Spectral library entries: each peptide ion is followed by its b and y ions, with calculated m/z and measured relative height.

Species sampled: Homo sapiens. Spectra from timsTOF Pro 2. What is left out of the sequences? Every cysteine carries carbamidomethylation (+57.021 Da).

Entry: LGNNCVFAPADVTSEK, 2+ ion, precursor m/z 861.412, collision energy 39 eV
276.155	62	y2+
363.187	69	y3+
399.199	100	b4+
464.235	37	y4+
559.229	54	b5+
563.304	37	y5+
658.298	62	b6+
678.330	7	y6+
749.368	92	y7+
805.366	50	b7+
846.420	100	y8+
876.403	53	b8+
917.457	88	y9+
1044.493	31	b10+
1064.526	43	y10+
1163.594	41	y11+
1258.589	15	b12+
1323.625	6	y12+
1359.636	44	b13+
1575.711	5	b15+

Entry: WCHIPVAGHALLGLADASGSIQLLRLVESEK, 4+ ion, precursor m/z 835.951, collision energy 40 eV
347.117	38	b2+
363.187	57	y3+
484.176	69	b3+
492.230	38	y4+
529.753	44	b9++
565.272	90	b10++
597.260	26	b4+
621.814	44	b11++
678.356	65	b12++
706.866	95	b13++
763.408	60	b14++
779.944	38	y14++
793.381	94	b6+
815.462	75	y15++
856.440	53	b16++
864.419	57	b7+
872.976	80	y16++
891.959	100	b17++
908.494	56	y17++
921.440	65	b8+
935.475	50	b18++
965.036	34	y18++
993.547	69	y19++
1050.089	82	y20++
1058.499	31	b9+
1142.150	74	y22++
1214.710	56	y10+
1242.620	48	b11+
1355.704	6	b12+
1471.848	49	y13+

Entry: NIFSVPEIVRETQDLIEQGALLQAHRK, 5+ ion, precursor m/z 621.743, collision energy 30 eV
440.273	61	y3+
462.235	66	b4+
497.301	63	y9++
511.310	53	y4+
561.303	63	b5+
561.331	78	y10++
625.852	64	y11++
639.369	60	y5+
682.394	100	y12++
738.936	66	y13++
787.398	66	b7+
796.449	42	y14++
814.918	54	b14++
871.460	7	b15++
993.595	58	y9+
1297.695	39	b23++